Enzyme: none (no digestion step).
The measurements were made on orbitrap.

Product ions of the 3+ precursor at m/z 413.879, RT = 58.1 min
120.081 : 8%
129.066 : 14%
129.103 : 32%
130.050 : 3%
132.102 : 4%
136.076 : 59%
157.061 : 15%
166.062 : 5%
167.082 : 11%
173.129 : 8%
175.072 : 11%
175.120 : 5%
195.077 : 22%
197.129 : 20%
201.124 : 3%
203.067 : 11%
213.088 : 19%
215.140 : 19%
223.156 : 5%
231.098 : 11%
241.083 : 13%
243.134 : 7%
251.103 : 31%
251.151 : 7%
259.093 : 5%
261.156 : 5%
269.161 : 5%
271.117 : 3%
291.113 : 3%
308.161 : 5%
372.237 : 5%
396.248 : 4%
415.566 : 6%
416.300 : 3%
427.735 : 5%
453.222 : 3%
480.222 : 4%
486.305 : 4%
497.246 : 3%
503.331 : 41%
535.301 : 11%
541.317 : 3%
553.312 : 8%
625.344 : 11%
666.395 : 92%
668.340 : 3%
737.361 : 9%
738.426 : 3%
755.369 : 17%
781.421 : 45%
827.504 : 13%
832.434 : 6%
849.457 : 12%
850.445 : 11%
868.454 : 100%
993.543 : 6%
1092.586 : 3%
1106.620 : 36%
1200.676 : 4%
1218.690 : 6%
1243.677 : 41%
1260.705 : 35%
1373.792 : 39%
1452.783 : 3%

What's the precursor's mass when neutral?
The expression (m/z − 1.00728) × 3 evaluates to 1238.615 Da.

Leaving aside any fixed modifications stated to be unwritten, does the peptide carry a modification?
None.

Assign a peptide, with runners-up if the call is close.
EEISDYSRKL
Match confidence: almost certain, 99%

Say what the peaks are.
132.10: y1 +L; 416.30: y3 +RK; 503.33: y4 +S; 666.40: y5 +Y; 781.42: y6 +D; 868.45: y7 +S; 259.09: b2 +EE; 486.31: y4-NH3; 850.45: y7-H2O; 241.08: b2-H2O; 231.10: a2; 173.13: internal-IS-CO; 175.07: internal-SD-CO; 201.12: internal-IS; 203.07: internal-SD; 215.14: internal-EI-CO; 243.13: internal-EI; 251.10: internal-YS; 372.24: internal-SRK; 535.30: internal-YSRK; 136.08: immonium Y

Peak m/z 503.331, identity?
The peak at m/z 503.331 is assigned to y4, which represents the last 4 residues (SRKL), charge 1+.